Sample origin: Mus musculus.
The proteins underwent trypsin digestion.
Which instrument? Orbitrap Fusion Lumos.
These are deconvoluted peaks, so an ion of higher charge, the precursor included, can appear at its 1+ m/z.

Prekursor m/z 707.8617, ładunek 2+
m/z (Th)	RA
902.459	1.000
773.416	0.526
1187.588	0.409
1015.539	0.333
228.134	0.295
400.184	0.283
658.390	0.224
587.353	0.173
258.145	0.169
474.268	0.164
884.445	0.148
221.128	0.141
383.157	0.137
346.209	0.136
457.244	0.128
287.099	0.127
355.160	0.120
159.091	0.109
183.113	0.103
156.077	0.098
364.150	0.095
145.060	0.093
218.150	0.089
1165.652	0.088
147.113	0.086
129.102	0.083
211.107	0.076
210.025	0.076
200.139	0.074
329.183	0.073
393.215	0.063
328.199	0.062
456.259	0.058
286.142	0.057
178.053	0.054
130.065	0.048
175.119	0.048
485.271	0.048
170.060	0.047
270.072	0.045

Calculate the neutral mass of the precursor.
Applying (m/z − 1.00728) × 2 yields 1413.709 Da.

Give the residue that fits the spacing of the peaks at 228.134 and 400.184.
Subtraction gives 172.050, which matches the residue mass of aspartate (D) with carbamidomethylation (172.048).

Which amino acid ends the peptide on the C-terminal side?
Lysine, written K.

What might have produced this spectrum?
* LND(cam)LEDALQQAK [highly likely]

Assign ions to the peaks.
  129.102 y1-H2O
  147.113 y1
  200.139 a2
  211.107 b2-NH3
  218.150 y2
  228.134 b2
  258.145 D(cam)L-CO internal
  286.142 D(cam)L internal
  287.099 ND(cam) internal
  328.199 y3-H2O
  329.183 y3-NH3
  346.209 y3
  383.157 b3-NH3
  400.184 b3
  456.259 y4-H2O
  457.244 y4-NH3
  474.268 y4
  587.353 y5
  658.390 y6
  773.416 y7
  884.445 y8-H2O
  902.459 y8
  1015.539 y9
  1187.588 y10

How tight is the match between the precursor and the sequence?
The theoretical m/z is 707.8623, which gives an error of -0.8 ppm.

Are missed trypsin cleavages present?
It has none.

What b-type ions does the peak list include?
b2 and b3.